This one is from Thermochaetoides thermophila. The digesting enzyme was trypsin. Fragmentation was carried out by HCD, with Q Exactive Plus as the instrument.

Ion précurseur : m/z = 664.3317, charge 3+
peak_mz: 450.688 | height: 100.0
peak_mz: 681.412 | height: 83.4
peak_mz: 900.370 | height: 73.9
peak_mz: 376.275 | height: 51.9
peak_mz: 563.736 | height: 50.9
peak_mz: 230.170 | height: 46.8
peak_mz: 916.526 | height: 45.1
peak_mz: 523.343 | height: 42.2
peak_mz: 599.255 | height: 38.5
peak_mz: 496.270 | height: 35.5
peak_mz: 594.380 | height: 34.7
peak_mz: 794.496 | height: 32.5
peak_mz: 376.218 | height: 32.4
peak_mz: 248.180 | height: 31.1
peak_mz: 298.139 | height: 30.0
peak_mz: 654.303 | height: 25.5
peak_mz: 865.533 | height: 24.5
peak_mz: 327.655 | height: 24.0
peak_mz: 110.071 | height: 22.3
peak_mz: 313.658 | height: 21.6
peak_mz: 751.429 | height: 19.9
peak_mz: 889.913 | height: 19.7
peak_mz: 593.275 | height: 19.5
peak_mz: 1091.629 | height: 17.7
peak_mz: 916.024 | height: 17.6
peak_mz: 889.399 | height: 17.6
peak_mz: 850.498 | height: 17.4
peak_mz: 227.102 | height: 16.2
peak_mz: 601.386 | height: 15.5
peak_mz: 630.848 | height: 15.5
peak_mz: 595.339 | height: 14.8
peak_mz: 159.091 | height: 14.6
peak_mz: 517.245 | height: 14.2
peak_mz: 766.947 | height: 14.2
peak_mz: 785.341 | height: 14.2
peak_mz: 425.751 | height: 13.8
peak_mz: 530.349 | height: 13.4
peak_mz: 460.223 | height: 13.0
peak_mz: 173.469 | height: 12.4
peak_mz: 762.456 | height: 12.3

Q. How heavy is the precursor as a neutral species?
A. In daltons, 1989.973, from (m/z − 1.00728) × 3.

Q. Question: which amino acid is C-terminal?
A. Residue: lysine (K).

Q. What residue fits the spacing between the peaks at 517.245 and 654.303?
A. It works out to 137.058, which fits histidine (H) (residue mass 137.059).

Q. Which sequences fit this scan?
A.
1. (tmt)-DDGHMDPEALSAFK(tmt) - 99%

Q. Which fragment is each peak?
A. imm(H) = 110.071, internal PE = 227.102, intact tag = 230.170, internal PEA = 298.139, b4 2+ = 327.655, y1 = 376.275, b6 2+ = 450.688, b2 = 460.223, b3 = 517.245, y2 = 523.343, b8 2+ = 563.736, y3 = 594.380, b9 2+ = 599.255, b4 = 654.303, y4 = 681.412, b5 = 785.341, y5 = 794.496, y6 = 865.533, b6 = 900.370, y8 = 1091.629

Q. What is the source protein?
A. UDP-glucose-glycoprotein glucosyltransferase-like protein (CTHT_0048990, G0SB58, Chaetomium thermophilum), residues 91 to 104.